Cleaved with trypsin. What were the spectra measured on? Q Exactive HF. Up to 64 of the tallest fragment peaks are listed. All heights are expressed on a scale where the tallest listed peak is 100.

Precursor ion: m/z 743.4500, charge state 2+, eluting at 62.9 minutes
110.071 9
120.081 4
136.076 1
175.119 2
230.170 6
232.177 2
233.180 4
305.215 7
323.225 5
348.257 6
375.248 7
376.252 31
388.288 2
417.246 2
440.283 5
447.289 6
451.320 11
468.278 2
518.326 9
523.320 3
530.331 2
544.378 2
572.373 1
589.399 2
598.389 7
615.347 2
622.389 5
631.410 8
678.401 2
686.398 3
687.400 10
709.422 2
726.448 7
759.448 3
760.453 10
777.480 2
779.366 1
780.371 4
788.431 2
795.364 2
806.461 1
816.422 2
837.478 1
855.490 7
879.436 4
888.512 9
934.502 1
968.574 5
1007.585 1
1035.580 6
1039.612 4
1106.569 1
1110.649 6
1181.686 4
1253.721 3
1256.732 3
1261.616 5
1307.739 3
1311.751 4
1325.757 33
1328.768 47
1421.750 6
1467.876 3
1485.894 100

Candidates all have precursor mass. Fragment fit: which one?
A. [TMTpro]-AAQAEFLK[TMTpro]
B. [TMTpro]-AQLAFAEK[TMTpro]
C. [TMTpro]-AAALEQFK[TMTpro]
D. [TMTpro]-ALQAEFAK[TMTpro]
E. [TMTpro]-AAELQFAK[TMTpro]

Result: C, [TMTpro]-AAALEQFK[TMTpro]. In terms of matched b and y ions, the counts are 6 for A, 4 for B, 14 for C, 4 for D and 6 for E.

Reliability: 0.99
Interpreted peaks: imm(F) = 120.081 | intact tag = 305.215 | a(1) = 348.257 | b(1) = 376.252 | b(2) = 447.289 | y(1) = 451.320 | b(3) = 518.326 | y(2) = 598.389 | b(4) = 631.410 | y(3)-NH3 = 709.422 | y(3) = 726.448 | b(5) = 760.453 | y(4)-H2O = 837.478 | y(4) = 855.490 | b(6) = 888.512 | y(5) = 968.574 | a(7) = 1007.585 | b(7) = 1035.580 | y(6) = 1039.612 | y(7) = 1110.649 | p = 1485.894